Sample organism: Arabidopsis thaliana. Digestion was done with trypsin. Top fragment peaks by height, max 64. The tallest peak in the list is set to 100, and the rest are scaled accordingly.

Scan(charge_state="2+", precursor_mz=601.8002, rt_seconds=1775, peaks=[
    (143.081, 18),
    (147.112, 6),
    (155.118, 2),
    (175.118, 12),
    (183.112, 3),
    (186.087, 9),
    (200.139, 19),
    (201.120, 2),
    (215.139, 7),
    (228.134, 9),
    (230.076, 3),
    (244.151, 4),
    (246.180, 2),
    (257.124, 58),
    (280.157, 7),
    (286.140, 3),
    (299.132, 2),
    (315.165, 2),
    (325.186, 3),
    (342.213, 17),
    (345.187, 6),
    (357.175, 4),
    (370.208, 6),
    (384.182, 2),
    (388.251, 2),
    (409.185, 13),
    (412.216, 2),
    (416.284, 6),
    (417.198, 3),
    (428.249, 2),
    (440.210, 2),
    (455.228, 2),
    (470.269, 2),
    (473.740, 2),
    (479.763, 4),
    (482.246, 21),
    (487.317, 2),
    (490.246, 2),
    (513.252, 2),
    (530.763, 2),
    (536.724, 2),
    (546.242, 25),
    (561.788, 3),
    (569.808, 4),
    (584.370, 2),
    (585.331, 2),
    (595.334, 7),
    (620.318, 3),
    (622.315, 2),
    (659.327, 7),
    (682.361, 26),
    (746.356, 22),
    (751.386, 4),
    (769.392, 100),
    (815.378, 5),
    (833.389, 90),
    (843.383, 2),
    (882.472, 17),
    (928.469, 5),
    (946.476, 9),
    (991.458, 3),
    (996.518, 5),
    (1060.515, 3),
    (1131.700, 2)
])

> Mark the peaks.
175.118 [y1+ +R]; 409.185 [y3+ +SM(ox)]; 546.242 [y4+ +H]; 659.327 [y5+ +I]; 746.356 [y6+ +S]; 833.389 [y7+ +S]; 417.198 [y7++]; 946.476 [y8+ +I]; 473.740 [y8++]; 1060.515 [y9+ +N]; 530.763 [y9++]; 143.081 [b2+ +AA]; 257.124 [b3+ +N]; 370.208 [b4+ +I]; 345.187 [y3-CH4SO+]; 482.246 [y4-CH4SO+]; 682.361 [y6-CH4SO+]; 769.392 [y7-CH4SO+]; 815.378 [y7-H2O+]; 882.472 [y8-CH4SO+]; 928.469 [y8-H2O+]; 996.518 [y9-CH4SO+]; 440.210 [b5-NH3+]; 342.213 [a4+]; 186.087 [int. AN]; 200.139 [int. NI-CO]; 228.134 [int. NI]; 315.165 [int. NIS]

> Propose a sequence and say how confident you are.
1) AANISSIHSM(ox)R 0.99

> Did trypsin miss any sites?
Count: 0.